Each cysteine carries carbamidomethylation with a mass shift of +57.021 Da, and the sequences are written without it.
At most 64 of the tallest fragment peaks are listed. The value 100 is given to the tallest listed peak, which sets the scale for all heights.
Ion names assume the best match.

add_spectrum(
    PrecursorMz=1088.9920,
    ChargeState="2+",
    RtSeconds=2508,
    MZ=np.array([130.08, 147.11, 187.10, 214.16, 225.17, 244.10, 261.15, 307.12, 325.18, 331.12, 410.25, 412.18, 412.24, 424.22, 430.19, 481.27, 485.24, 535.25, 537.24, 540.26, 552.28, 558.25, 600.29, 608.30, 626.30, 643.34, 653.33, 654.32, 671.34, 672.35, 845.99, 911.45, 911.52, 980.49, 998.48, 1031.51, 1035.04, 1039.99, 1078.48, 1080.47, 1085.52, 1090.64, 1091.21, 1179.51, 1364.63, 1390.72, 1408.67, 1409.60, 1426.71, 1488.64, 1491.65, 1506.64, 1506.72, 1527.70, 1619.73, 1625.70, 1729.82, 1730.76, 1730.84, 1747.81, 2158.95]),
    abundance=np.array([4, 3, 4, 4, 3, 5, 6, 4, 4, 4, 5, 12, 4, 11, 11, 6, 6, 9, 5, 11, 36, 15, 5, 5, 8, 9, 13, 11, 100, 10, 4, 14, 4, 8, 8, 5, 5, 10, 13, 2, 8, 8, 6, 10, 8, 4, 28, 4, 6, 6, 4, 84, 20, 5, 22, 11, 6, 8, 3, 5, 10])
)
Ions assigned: b7 (671.34); y12 (1506.64); y4 (552.28); y12-H3PO4 (1408.67); y13 (1619.73); b6 (558.25); y7 (911.45); b7-H2O (653.33); y8 (1078.48); b5-H2O (412.18); y3 (424.22); b5 (430.19); b7-NH3 (654.32); b15 (1625.70); prec-H3PO4++ (1039.99); y9 (1179.51); a7 (643.34); y4-NH3 (535.25); y14-NH3 (1730.76); y8-H3PO4 (980.49); b10 (998.48); y2 (261.15); y12-H2O (1488.64); y14-H2O (1729.82); y14 (1747.81); y11 (1409.60); prec-NH3++ (1080.47)
Proposed peptide: AGDSVQLPTETS[+79.9663]PYVQYNK 90%; or AGDSVQLPTET[+79.9663]SPYVQYNK 5%
The doubt is over which residue is modified.
PTMs: phosphorylation on S12
Formula: C92H142N23O36P
Calculated monoisotopic mass: 2175.9725 Da
Backbone bonds with an ion: 10 of 18

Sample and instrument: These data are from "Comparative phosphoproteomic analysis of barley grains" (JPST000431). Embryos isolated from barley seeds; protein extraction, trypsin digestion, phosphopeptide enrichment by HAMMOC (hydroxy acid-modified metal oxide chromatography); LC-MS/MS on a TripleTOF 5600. Sample details: organism: Hordeum vulgare; material: seed embryo; extract: phosphopeptide enrichment (HAMMOC). The proteins were cleaved with trypsin. Recorded on TripleTOF 5600.